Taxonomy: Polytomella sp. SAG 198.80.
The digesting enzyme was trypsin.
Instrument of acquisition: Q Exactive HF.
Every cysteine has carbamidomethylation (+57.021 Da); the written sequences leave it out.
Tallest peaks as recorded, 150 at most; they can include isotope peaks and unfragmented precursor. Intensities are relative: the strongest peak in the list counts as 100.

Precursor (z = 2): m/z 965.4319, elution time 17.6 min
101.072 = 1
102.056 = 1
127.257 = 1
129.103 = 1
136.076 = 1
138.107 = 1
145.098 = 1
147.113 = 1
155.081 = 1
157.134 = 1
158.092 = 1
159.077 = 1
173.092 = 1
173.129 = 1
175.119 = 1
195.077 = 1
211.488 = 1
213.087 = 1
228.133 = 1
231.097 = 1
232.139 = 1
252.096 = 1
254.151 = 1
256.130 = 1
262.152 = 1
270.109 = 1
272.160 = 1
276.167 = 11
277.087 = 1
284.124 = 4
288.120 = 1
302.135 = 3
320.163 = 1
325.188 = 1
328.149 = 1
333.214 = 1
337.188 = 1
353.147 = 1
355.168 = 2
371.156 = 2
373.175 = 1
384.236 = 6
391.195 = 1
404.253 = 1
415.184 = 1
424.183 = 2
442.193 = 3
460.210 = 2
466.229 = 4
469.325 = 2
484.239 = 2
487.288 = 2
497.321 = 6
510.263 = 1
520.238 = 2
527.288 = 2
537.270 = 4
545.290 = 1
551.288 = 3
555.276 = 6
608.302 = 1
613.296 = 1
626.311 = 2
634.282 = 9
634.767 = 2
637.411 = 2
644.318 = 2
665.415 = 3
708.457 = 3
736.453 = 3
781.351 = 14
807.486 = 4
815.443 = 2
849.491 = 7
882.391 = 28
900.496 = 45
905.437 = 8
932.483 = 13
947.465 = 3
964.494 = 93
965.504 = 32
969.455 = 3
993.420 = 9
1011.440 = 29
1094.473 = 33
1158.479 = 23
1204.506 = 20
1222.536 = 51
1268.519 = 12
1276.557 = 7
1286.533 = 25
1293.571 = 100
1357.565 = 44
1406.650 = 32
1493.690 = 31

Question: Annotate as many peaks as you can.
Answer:
175.119 y1
276.167 y2
391.195 y3
520.238 y4
634.282 y5
781.351 y6
882.391 y7
1011.440 y8
1158.479 y9
1286.533 y10
1357.565 y11
173.092 b2
302.135 b3
373.175 b4
460.210 b5
644.318 b7
158.092 y1-NH3
993.420 y8-H2O
1094.473 y9-CH4SO
1222.536 y10-CH4SO
1268.519 y10-H2O
634.767 y10-H2O^2
1293.571 y11-CH4SO
1406.650 y12-CH4SO
1493.690 y13-CH4SO
155.081 b2-H2O
284.124 b3-H2O
442.193 b5-H2O
555.276 b6-H2O
626.311 b7-H2O
145.098 a2
254.151 int ASL-H2O
270.109 int EAS-H2O
272.160 int ASL
288.120 int EAS
101.072 immonium Q
102.056 immonium E

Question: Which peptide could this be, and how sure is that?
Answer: ATEASLAQM[Oxidation]ETFNEDTR - confident

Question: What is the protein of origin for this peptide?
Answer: leucine--tRNA ligase (PPAR00522_LOCUS6220, A0A7S0UUZ6, Polytomella parva), residues 550 to 566.

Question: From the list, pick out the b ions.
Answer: b2, b3, b4, b5 and b7.